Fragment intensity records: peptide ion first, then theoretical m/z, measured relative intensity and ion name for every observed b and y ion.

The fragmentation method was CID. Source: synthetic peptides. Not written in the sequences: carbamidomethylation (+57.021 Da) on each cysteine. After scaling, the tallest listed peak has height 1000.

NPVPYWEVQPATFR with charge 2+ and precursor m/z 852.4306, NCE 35
311.171 [145] (b3)
322.187 [8] (y2)
408.224 [4] (b4)
423.235 [7] (y3)
474.251 [1] (y8 2+)
494.272 [4] (y4)
567.291 [4] (y9 2+)
571.287 [11] (b5)
591.325 [179] (y5)
648.822 [4] (y10 2+)
697.349 [215] (y11 2+)
719.383 [89] (y6)
746.883 [310] (y12 2+)
757.367 [21] (b6)
795.409 [48] (y13 2+)
818.452 [69] (y7)
886.409 [15] (b7)
947.495 [91] (y8)
985.478 [30] (b8)
1113.536 [68] (b9)
1133.574 [74] (y9)
1210.589 [1] (b10)
1281.626 [5] (b11)
1296.637 [28] (y10)
1382.674 [4] (b12)
1393.690 [1000] (y11)
1492.758 [14] (y12)
1529.742 [6] (b13)

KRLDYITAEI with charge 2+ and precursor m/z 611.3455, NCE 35
261.145 [40] (y2)
285.203 [12] (b2)
332.182 [25] (y3)
395.235 [11] (b6 2+)
398.287 [15] (b3)
433.229 [68] (y4)
445.758 [59] (b7 2+)
481.277 [131] (b8 2+)
513.314 [208] (b4)
545.798 [1000] (b9 2+)
547.298 [57] (y9 2+)
676.378 [55] (b5)
709.377 [62] (y6)
789.462 [234] (b6)
824.404 [2] (y7)
890.509 [135] (b7)
937.488 [11] (y8)
961.547 [211] (b8)
1090.589 [43] (b9)
1093.589 [15] (y9)

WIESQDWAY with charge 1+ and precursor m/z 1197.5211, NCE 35
429.213 [55] (b3)
439.198 [16] (y3)
516.245 [31] (b4)
554.225 [12] (y4)
644.304 [130] (b5)
682.283 [78] (y5)
759.331 [321] (b6)
769.315 [97] (y6)
898.358 [111] (y7)
945.410 [484] (b7)
1011.442 [7] (y8)
1016.447 [1000] (b8)